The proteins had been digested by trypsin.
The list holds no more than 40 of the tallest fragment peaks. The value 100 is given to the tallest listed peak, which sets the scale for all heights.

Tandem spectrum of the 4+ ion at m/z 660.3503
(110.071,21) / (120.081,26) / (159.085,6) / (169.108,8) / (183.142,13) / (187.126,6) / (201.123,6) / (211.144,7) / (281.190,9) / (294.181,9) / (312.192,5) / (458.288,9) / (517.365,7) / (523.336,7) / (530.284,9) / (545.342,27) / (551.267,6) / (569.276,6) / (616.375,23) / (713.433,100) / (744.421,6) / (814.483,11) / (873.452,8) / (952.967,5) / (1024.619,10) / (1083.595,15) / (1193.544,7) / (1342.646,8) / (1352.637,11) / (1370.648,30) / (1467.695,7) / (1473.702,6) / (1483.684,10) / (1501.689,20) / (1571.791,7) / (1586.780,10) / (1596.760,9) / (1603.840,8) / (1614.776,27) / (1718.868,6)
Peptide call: FGTNTEYIHGIHMLPLTPASGLIR (strong)
Modifications: none
Molecular formula: C120H188N32O33S
Theoretical neutral mass: 2637.3737 Da
Mass error: -0.6 ppm
Share of listed intensity explained: 68%
Bond coverage: 7 of 23
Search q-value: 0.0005
Stretches of unproven order: F1-H12, P15-L16, S20-R24
Ions assigned: imm(H) = 110.07, imm(F) = 120.08, LP internal = 211.14, PLT-H2O internal = 294.18, PLT internal = 312.19, y5 = 545.34, y6 = 616.38, y7 = 713.43, y8 = 814.48, y10 = 1024.62, b12-H2O = 1352.64, b12 = 1370.65, a13 = 1473.70, b13-H2O = 1483.68, b13 = 1501.69, a14 = 1586.78, b14-H2O = 1596.76, b14 = 1614.78